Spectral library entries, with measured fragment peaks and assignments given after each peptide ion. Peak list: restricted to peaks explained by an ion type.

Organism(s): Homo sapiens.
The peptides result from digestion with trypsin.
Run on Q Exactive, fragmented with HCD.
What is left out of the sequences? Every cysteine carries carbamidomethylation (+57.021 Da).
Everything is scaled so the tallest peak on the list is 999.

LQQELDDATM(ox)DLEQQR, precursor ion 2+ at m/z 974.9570
101.072 265 imm(Q)
175.120 385 y1
214.155 61 a2
225.124 263 b2-17
229.118 54 int LD
230.114 107 int QE-28
240.099 186 int QE-18
242.150 999 b2
257.125 142 int QQ
258.109 437 int QE
303.178 319 y2
344.148 55 int LDD
353.183 152 b3-17
370.210 419 b3
371.192 206 int QEL
386.168 103 int QQE
431.237 500 y3
471.256 48 a4
481.246 70 b4-18
482.225 178 b4-17
486.221 123 int QELD
499.254 382 b4
560.280 444 y4
584.341 53 a5
612.341 111 b5
673.367 330 y5
727.361 90 b6
788.391 306 y6
842.385 46 b7
845.374 232 y14-18^2
854.375 60 y14^2
871.434 120 y7-64
909.400 88 y15-18^2
918.405 49 y15^2
935.425 262 y7
972.478 203 y8-64
1036.475 426 y8
1043.508 171 y9-64
1107.512 328 y9
1158.541 160 y10-64
1222.541 349 y10
1273.571 234 y11-64
1319.557 52 y11-18
1337.569 531 y11
1386.650 170 y12-64
1450.656 346 y12
1561.688 48 y13-18
1579.699 180 y13
1690.740 97 y14-17
1707.749 108 y14
Posterior probability: 99%